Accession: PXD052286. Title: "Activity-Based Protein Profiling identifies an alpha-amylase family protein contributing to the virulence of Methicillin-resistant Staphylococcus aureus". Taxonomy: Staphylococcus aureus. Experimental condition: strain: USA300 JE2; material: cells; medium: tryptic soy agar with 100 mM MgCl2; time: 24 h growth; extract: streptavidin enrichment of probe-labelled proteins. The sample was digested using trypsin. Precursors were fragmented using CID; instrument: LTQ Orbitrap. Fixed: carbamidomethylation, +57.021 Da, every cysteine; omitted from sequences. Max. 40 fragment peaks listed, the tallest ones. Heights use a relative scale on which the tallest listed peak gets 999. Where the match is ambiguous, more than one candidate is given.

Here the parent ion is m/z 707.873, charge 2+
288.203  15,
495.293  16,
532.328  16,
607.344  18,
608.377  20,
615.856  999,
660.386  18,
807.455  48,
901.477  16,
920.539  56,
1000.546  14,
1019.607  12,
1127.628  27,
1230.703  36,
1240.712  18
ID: FN[-17.0265]GIVEFLHLDK
Reliability: 0.20
Runners-up: FN[-17.0265]GIVEFIHLDK - 0.20
Mass alone cannot separate the I and L versions.
Peak identities (best match):
901.477 y7
1000.546 y8